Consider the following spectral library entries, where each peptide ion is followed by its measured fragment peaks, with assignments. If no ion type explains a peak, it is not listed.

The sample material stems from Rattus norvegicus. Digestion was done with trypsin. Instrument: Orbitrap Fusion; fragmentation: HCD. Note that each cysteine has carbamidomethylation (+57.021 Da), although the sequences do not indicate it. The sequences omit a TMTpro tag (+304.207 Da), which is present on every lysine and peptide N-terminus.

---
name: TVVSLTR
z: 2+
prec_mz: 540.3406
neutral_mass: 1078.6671
mz_values: [158.092, 175.119, 259.140, 276.167, 302.171, 305.214, 372.224, 378.267, 389.251, 406.262, 459.256, 476.283, 487.319, 505.331, 531.336, 558.323, 575.351, 576.404, 604.399, 673.420, 691.431, 786.504, 804.516]
intensity_values: [22, 100, 28, 12, 7, 16, 9, 5, 5, 23, 11, 12, 4, 43, 9, 5, 6, 5, 31, 22, 47, 5, 8]
ion: ["y1-17", "y1", "y2-17", "y2", "SLT internal", "tag ion", "y3-17", "a1", "y3", "b1", "y4-17", "y4", "b2-18", "b2", "precursor-18^2", "y5-17", "y5", "a3", "b3", "b4-18", "b4", "b5-18", "b5"]
Est. probability: 0.99

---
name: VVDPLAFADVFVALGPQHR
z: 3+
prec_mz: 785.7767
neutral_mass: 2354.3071
mz_values: [120.081, 175.119, 183.149, 191.118, 211.144, 215.103, 219.113, 219.149, 247.144, 282.181, 295.151, 305.215, 312.178, 334.140, 376.288, 404.283, 405.177, 503.351, 520.263, 537.289, 577.284, 594.311, 618.378, 690.369, 707.394, 715.431, 761.405, 778.432, 800.520, 828.515, 877.500, 899.552, 1007.541, 1024.568, 1046.619, 1123.637, 1232.684, 1238.664, 1309.699, 1456.766, 1457.770]
intensity_values: [34, 15, 5, 12, 4, 3, 13, 5, 5, 5, 6, 4, 4, 23, 7, 18, 7, 13, 3, 13, 5, 37, 100, 3, 17, 22, 4, 30, 4, 26, 22, 45, 4, 26, 3, 7, 5, 12, 6, 4, 4]
ion: ["imm. F", "y1", "PL-28 internal", "AF-28 internal", "PL internal", "VD internal", "AF internal", "VF-28 internal", "VF internal", "PLA internal", "y2-17", "tag ion", "y2", "FAD internal", "a1", "b1", "AFAD internal", "b2", "y4-17", "y4", "y5-17", "y5", "b3", "y6-17", "y6", "b4", "y7-17", "y7", "a5", "b5", "y8", "b6", "y9-17", "y9", "b7", "y10", "b9", "y11", "y12", "y13", "y13 13C"]
Est. probability: 0.99

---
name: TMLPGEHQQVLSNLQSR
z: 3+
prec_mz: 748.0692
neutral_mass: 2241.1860
mz_values: [155.082, 158.093, 175.119, 239.114, 249.098, 257.125, 262.151, 266.125, 267.109, 284.124, 305.215, 315.167, 373.183, 390.210, 406.263, 421.183, 503.294, 509.308, 535.785, 537.303, 549.242, 577.817, 599.815, 617.337, 622.392, 650.387, 655.352, 663.844, 677.301, 704.369, 713.378, 742.396, 788.400, 796.911, 804.462, 817.453, 905.509, 916.521, 933.504, 1026.569, 1027.557, 1044.581, 1070.563, 1155.614, 1172.639, 1309.697, 1592.815]
intensity_values: [7, 5, 18, 5, 11, 5, 8, 18, 6, 17, 8, 7, 7, 11, 23, 10, 7, 7, 37, 55, 11, 6, 39, 11, 17, 100, 6, 29, 6, 43, 9, 6, 8, 14, 15, 57, 11, 47, 55, 7, 11, 54, 7, 14, 37, 9, 19]
ion: ["PG internal", "y1-17", "y1", "EH-28 internal", "EH-18 internal", "QQ internal", "y2", "HQ internal", "EH internal", "PGE internal", "tag ion", "LSN internal", "y3-17", "y3", "b1", "PGEH internal", "y4", "a2", "b7^2", "b2", "PGEHQ internal", "y10-18^2", "b8^2", "y5", "a3", "b3", "y11^2", "b9^2", "PGEHQQ internal", "y6", "b10^2", "precursor-17^3", "y14-17^2", "y14^2", "b5", "y7", "a6", "y8", "b6", "y9-18", "y9-17", "y9", "b7", "y10-17", "y10", "y11", "y14"]
Est. probability: 0.99

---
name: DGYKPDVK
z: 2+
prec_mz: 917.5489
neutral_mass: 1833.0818
mz_values: [305.214, 420.241, 451.320, 477.262, 550.388, 640.325, 642.858, 762.468, 1072.627, 1357.830]
intensity_values: [100, 47, 82, 30, 23, 23, 18, 52, 26, 19]
ion: ["tag ion", "b1", "y1", "b2", "y2", "b3", "b6^2", "y4", "b4", "y6"]
Est. probability: 0.98

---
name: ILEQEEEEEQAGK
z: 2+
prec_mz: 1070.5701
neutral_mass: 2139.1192
mz_values: [259.092, 305.215, 387.152, 388.135, 390.304, 418.299, 451.320, 503.388, 508.341, 531.383, 579.378, 632.429, 660.425, 690.411, 707.437, 788.484, 818.469, 836.479, 917.526, 965.521, 1046.568, 1061.561, 1094.567, 1175.609, 1223.607, 1304.653, 1352.652, 1433.697, 1463.678, 1480.706, 1561.752, 1609.745, 1632.789, 1722.832]
intensity_values: [5, 46, 5, 5, 40, 100, 32, 4, 60, 40, 42, 8, 41, 10, 21, 23, 5, 14, 20, 16, 19, 6, 9, 14, 7, 13, 5, 12, 4, 5, 7, 4, 4, 4]
ion: ["EE internal", "tag ion", "EQE internal", "EEE internal", "a1", "b1", "y1", "a2", "y2", "b2", "y3", "a3", "b3", "y4-17", "y4", "b4", "y5-18", "y5", "b5", "y6", "b6", "precursor-18^2", "y7", "b7", "y8", "b8", "y9", "b9", "y10-17", "y10", "b10", "y11", "b11", "y12"]
Est. probability: 0.99